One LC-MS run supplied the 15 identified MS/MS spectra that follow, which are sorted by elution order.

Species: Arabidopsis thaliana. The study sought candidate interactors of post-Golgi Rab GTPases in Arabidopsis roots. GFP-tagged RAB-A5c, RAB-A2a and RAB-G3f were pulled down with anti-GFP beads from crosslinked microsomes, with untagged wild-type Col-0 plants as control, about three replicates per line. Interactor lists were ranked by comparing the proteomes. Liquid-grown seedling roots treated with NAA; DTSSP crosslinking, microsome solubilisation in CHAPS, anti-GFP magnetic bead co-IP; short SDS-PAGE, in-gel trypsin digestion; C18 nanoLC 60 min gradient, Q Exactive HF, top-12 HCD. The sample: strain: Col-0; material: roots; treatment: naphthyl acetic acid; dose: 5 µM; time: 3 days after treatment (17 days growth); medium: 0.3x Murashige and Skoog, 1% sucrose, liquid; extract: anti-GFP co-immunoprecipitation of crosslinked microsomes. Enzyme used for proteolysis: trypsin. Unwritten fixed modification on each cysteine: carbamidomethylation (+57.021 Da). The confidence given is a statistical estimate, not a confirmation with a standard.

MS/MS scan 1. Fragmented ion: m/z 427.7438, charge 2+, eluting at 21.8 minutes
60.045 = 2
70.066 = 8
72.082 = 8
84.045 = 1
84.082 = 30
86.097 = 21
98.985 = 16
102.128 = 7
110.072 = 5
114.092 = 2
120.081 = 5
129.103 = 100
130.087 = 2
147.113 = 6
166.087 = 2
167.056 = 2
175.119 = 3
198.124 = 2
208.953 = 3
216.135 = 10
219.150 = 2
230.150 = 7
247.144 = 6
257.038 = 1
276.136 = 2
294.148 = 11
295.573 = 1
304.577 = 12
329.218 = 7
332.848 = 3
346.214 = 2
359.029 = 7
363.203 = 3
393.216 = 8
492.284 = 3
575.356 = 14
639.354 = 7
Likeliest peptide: SKFVVM(ox)K, 99%
Mods: oxidation on M6
Error: -0.1 ppm
Peak identities: a1 at 60.05; Imm-V at 72.08; Imm-K-NH3 at 84.08; Imm-F at 120.08; y1-H2O at 129.10; y1-NH3 at 130.09; y1 at 147.11; b2-H2O at 198.12; b2 at 216.14; y2-CH4SO at 230.15; y2-H2O at 276.14; y2 at 294.15; y3-CH4SO at 329.22; FVV internal at 346.21; b3 at 363.20; y3 at 393.22; y4 at 492.28; y5-CH4SO at 575.36; y5 at 639.35

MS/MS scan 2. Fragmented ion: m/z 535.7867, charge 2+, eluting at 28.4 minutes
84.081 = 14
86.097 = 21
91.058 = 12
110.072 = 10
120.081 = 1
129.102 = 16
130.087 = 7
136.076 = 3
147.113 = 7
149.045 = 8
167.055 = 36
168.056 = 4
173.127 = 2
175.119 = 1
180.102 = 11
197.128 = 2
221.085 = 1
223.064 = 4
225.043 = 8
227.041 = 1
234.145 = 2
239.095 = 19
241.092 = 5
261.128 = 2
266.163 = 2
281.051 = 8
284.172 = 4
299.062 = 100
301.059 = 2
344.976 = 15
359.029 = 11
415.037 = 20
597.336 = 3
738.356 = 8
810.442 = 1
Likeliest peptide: LM(ox)NVAEIHK, 90%
Mods: oxidation on M2
Error: -0.2 ppm
Peak identities: Imm-K-NH3 at 84.08; Imm-L/I at 86.10; Imm-H at 110.07; y1-H2O at 129.10; y1-NH3 at 130.09; y1 at 147.11; b2-CH4SO at 197.13; b2 at 261.13; y2-H2O at 266.16; y2 at 284.17; y5 at 597.34; y7 at 810.44

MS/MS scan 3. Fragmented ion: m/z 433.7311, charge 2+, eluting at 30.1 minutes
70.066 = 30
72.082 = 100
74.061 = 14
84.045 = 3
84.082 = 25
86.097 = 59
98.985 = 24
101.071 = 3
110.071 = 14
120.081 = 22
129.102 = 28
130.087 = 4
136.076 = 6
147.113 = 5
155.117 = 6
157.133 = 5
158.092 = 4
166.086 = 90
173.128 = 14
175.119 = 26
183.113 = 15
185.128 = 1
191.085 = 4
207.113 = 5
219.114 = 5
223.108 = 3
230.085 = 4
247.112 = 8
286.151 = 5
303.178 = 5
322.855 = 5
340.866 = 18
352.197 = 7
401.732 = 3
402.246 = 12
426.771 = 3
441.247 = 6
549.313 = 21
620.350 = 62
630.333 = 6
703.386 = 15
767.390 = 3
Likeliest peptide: VM(ox)AFVQR, 99%
Mods: oxidation on M2
Error: -0.4 ppm
Peak identities: Imm-V at 72.08; Imm-Q-NH3 at 84.05; Imm-Q at 101.07; Imm-F at 120.08; y1-NH3 at 158.09; y1 at 175.12; b2-CH4SO at 183.11; a2 at 219.11; b2 at 247.11; y2-NH3 at 286.15; y2 at 303.18; parent-CH4SO²⁺ at 401.73; y3 at 402.25; y4 at 549.31; y5 at 620.35; y6-CH4SO at 703.39; y6 at 767.39

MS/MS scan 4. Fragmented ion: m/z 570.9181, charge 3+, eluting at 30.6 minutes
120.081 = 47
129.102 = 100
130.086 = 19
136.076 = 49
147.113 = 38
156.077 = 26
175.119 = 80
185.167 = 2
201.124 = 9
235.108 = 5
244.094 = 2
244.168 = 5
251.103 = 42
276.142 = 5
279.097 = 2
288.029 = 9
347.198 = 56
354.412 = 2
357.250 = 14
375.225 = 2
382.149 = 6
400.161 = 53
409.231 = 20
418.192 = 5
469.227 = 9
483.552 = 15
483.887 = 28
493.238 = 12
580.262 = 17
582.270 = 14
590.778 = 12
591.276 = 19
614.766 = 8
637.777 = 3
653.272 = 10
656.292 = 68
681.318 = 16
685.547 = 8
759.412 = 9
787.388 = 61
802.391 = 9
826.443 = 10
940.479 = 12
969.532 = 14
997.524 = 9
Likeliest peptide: DFHMQDEDAGRPHR, 90%
Mods: none
Error: -0.2 ppm
Peak identities: Imm-F at 120.08; y1 at 175.12; a2 at 235.11; DAG internal at 244.09; y6²⁺ at 347.20; b3-H2O at 382.15; b3 at 400.16; y3 at 409.23; y8²⁺ at 469.23; y12³⁺ at 483.55; y10-NH3²⁺ at 582.27; y10²⁺ at 590.78; y11²⁺ at 656.29

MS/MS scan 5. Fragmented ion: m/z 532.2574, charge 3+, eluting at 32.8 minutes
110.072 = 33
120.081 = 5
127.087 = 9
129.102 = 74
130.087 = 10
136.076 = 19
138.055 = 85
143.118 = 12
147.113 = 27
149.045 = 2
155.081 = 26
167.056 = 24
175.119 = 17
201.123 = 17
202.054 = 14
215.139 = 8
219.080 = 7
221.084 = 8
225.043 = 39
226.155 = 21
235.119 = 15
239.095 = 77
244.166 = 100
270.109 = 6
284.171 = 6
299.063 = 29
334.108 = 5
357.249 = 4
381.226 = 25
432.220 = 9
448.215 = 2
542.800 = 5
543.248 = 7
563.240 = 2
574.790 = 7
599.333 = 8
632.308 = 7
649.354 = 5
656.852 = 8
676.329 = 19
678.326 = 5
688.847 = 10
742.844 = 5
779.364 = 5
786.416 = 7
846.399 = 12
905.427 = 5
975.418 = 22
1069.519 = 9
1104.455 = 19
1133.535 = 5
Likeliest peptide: AM(ox)DLSM(ox)KHEYLPK, 99%
Mods: oxidation on M2 and oxidation on M6
Error: -1.7 ppm
Peak identities: Imm-H at 110.07; y1-H2O at 129.10; y1-NH3 at 130.09; Imm-Y at 136.08; y1 at 147.11; b2-CH4SO at 155.08; b2 at 219.08; y2-H2O at 226.16; y2 at 244.17; b3-CH4SO at 270.11; b3 at 334.11; y3 at 357.25; y9²⁺ at 574.79; y5 at 649.35; y11-CH4SO²⁺ at 656.85; y11²⁺ at 688.85; y6 at 786.42

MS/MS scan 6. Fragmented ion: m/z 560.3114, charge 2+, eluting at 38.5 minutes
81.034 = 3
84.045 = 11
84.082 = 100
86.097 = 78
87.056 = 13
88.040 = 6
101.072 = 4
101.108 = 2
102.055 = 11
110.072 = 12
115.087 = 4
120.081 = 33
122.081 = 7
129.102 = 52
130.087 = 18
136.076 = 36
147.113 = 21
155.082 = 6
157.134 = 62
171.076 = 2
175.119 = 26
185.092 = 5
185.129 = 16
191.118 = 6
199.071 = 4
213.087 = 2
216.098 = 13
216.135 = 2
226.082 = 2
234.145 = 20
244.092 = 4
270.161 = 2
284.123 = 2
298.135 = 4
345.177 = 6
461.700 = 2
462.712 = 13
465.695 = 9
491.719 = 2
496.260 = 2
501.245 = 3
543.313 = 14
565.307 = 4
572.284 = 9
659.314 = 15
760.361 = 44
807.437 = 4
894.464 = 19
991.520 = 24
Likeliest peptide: KPSLEYLNR, 98%
Mods: none
Error: -0.1 ppm
Peak identities: Imm-E-H2O at 84.05; Imm-K-NH3 at 84.08; Imm-L/I at 86.10; Imm-N at 87.06; a1 at 101.11; Imm-E at 102.06; Imm-Y at 136.08; y1 at 175.12; y8²⁺ at 496.26; y4 at 565.31; y6 at 807.44; y7 at 894.46; y8 at 991.52

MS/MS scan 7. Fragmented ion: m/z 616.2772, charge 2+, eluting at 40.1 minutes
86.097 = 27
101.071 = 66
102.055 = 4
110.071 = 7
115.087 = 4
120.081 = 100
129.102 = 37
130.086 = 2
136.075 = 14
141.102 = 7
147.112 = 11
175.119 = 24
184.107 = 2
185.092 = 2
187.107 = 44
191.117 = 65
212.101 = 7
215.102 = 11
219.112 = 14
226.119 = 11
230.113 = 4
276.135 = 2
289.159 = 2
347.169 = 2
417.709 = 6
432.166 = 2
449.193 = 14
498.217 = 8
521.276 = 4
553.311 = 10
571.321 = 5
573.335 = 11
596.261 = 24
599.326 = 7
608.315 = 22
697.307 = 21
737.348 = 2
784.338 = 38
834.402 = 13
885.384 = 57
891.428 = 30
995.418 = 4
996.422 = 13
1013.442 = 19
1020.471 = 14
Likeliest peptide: AFQTSTFCNR, 99%
Mods: only the fixed ones
Error: -4.3 ppm
Peak identities: Imm-Q at 101.07; Imm-F at 120.08; y1 at 175.12; a2 at 191.12; QT-H2O internal at 212.10; b2 at 219.11; QT internal at 230.11; FQ internal at 276.14; y2 at 289.16; b3 at 347.17; y3-NH3 at 432.17; y3 at 449.19; y8-H2O²⁺ at 498.22; y4 at 596.26; y5 at 697.31; y6 at 784.34; y7 at 885.38; y8-NH3 at 996.42; y8 at 1013.44

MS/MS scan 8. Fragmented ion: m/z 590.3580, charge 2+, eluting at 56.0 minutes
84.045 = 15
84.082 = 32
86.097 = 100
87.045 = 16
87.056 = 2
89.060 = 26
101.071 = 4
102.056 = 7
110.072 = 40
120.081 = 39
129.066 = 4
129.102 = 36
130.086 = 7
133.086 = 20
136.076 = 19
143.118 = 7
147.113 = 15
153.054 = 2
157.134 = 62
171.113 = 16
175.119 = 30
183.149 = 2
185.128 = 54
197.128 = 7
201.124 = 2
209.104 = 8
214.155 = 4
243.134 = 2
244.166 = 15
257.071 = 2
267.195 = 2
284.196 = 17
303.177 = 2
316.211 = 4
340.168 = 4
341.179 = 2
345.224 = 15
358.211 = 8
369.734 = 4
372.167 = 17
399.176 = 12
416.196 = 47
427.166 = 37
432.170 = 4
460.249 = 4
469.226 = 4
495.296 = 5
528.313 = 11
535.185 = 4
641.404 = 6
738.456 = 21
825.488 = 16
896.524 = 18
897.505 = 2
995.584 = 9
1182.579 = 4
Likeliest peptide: AIVASPLGLNPK, 99%
Mods: none
Error: -0.7 ppm
Peak identities: Imm-K-NH3 at 84.08; Imm-L/I at 86.10; Imm-N at 87.06; y1-H2O at 129.10; y1-NH3 at 130.09; VA-CO internal at 143.12; y1 at 147.11; a2 at 157.13; VA internal at 171.11; b2 at 185.13; y2 at 244.17; b3 at 284.20; y3-NH3 at 341.18; y3 at 358.21; y7²⁺ at 369.73; PLGLN internal at 495.30; y5 at 528.31; y6 at 641.40; y7 at 738.46; y8 at 825.49; y9 at 896.52; y10 at 995.58

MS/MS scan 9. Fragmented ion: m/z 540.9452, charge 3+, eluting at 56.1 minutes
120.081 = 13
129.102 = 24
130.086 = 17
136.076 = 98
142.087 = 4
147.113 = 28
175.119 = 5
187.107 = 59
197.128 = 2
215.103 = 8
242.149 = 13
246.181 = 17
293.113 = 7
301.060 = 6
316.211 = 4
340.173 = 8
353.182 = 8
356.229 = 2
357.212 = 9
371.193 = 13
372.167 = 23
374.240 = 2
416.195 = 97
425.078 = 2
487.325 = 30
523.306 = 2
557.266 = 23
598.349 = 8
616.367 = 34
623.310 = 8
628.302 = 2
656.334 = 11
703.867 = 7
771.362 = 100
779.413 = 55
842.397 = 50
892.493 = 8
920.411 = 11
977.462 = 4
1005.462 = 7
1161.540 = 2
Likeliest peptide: DVLRGDDAYELQVK, 99%
Mods: none
Error: -1.1 ppm
Peak identities: y1-H2O at 129.10; y1-NH3 at 130.09; Imm-Y at 136.08; y1 at 147.11; a2 at 187.11; b2 at 215.10; LQ internal at 242.15; y2 at 246.18; YE internal at 293.11; ELQ-H2O internal at 353.18; y3-H2O at 356.23; y3-NH3 at 357.21; ELQ internal at 371.19; y3 at 374.24; y4 at 487.33; y5 at 616.37; b6 at 656.33; y12²⁺ at 703.87; b7 at 771.36; b8 at 842.40; b9 at 1005.46

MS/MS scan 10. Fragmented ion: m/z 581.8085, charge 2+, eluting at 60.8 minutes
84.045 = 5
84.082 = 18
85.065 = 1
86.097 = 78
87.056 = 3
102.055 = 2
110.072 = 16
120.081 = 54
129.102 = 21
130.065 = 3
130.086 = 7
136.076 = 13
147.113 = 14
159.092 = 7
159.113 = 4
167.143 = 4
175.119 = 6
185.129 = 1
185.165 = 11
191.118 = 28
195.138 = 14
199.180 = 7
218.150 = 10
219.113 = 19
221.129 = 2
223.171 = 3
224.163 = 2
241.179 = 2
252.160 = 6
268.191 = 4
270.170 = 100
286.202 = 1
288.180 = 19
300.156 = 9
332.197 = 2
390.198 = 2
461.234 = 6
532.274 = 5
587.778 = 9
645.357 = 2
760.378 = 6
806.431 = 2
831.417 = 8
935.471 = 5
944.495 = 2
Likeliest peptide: AFLADLAAGDAK, 99%
Mods: none
Error: -0.5 ppm
Peak identities: Imm-K-NH3 at 84.08; Imm-L/I at 86.10; Imm-F at 120.08; y1-H2O at 129.10; y1-NH3 at 130.09; y1 at 147.11; LA internal at 185.13; a2 at 191.12; y2 at 218.15; b2 at 219.11; LAD internal at 300.16; b3 at 332.20; y4 at 390.20; y5 at 461.23; y6 at 532.27; y7 at 645.36; y8 at 760.38; y9 at 831.42; y10 at 944.50

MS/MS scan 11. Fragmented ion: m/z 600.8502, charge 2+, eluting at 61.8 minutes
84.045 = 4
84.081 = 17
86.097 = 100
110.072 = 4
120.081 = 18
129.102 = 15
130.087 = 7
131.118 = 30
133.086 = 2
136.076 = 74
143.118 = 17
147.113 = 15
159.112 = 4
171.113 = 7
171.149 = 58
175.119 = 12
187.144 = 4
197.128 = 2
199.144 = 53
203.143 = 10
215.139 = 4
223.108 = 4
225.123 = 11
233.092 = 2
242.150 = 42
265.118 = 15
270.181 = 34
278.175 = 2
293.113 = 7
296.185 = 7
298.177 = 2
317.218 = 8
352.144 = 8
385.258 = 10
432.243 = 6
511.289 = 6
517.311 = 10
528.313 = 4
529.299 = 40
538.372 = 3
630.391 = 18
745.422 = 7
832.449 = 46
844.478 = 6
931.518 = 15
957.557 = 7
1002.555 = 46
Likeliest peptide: VVAVSDITGAIR, 99%
Mods: none
Error: -1.3 ppm
Peak identities: Imm-L/I at 86.10; VA-CO internal at 143.12; VA internal at 171.11; a2 at 171.15; y1 at 175.12; IT-CO internal at 187.14; IT-H2O internal at 197.13; b2 at 199.14; IT internal at 215.14; GAI internal at 242.15; b3 at 270.18; y5 at 517.31; y6 at 630.39; y7 at 745.42; y8 at 832.45; y9 at 931.52; y10 at 1002.56

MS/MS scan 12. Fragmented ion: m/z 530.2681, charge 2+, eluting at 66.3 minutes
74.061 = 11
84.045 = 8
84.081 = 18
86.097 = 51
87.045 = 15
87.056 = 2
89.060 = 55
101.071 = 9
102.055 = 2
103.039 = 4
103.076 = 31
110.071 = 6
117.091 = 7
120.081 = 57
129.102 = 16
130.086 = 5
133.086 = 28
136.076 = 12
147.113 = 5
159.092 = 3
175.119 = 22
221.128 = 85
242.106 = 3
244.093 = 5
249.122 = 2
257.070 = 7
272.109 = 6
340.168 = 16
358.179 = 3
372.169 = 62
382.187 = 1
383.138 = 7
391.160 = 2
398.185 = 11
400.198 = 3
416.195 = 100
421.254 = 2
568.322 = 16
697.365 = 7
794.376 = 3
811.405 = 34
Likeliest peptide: TFNEFFVR, 99%
Mods: none
Error: +2.9 ppm
Peak identities: a1 at 74.06; Imm-E-H2O at 84.05; Imm-N at 87.06; Imm-E at 102.06; Imm-F at 120.08; y1 at 175.12; a2 at 221.13; b2 at 249.12; FNE internal at 391.16; y3 at 421.25; y4 at 568.32; y5 at 697.37; y6-NH3 at 794.38; y6 at 811.41

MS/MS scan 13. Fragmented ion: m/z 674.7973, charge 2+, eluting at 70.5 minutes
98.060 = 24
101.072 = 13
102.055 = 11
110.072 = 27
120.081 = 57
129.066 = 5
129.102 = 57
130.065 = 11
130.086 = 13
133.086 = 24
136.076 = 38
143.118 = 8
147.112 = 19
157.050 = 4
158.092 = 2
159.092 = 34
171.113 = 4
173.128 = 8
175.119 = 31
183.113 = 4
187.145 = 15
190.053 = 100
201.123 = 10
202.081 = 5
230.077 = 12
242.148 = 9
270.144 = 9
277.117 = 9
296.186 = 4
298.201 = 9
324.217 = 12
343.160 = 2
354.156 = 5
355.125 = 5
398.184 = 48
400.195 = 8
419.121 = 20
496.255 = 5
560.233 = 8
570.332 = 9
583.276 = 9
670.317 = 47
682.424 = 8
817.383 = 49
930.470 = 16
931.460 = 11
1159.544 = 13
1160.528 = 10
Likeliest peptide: (ac)-M(ox)NDLFSSSFSR, 99%
Mods: acetylation on the N-terminus and oxidation on M1
Error: +2.6 ppm
Peak identities: Imm-F at 120.08; y1-NH3 at 158.09; y1 at 175.12; b1 at 190.05; ND-CO internal at 202.08; ND internal at 230.08; NDL internal at 343.16; b3-CH4SO at 355.13; y7-H2O²⁺ at 400.20; b3 at 419.12; y4 at 496.26; y5 at 583.28; y6 at 670.32; y7 at 817.38; y8 at 930.47; y10 at 1159.54

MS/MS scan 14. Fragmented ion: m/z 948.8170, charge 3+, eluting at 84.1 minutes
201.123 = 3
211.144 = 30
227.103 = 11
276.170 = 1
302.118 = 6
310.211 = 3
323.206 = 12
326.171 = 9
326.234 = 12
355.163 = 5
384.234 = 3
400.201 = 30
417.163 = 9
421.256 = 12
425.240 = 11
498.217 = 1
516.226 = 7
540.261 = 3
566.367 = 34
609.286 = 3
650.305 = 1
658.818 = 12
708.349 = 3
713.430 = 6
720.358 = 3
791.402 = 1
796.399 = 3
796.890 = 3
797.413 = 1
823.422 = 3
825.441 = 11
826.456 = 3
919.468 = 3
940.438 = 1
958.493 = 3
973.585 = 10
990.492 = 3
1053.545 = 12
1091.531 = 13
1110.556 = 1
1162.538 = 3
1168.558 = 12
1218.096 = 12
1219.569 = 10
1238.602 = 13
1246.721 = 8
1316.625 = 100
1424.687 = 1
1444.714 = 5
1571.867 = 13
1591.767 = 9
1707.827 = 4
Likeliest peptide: VTPLVDDSVVIDFKPGNEQASPDFVR, 90%
Mods: none
Error: -1.7 ppm
Peak identities: b2 at 201.12; PLV internal at 310.21; VDDS internal at 417.16; y3 at 421.26; PLVD internal at 425.24; y12-NH3²⁺ at 650.31; y12²⁺ at 658.82; y6 at 720.36; y7 at 791.40; y14²⁺ at 796.40; y8 at 919.47; y20²⁺ at 1110.56; y10 at 1162.54; y11 at 1219.57; y12 at 1316.63; y13 at 1444.71; y14 at 1591.77

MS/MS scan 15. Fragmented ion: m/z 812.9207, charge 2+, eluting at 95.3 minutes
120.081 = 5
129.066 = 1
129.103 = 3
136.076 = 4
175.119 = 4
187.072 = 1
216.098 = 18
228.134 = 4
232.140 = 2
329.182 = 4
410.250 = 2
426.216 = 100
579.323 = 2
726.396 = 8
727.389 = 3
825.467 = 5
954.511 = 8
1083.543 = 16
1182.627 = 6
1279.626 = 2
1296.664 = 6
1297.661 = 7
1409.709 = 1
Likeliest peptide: TNLNVEEVFFSIGR, 99%
Mods: none
Error: +0.7 ppm
Peak identities: Imm-F at 120.08; y1 at 175.12; b2 at 216.10; NL internal at 228.13; y2 at 232.14; b3 at 329.18; y5 at 579.32; y6 at 726.40; y7 at 825.47; y8 at 954.51; y9 at 1083.54; y10 at 1182.63; y11-NH3 at 1279.63; y11 at 1296.66; y11 isotope at 1297.66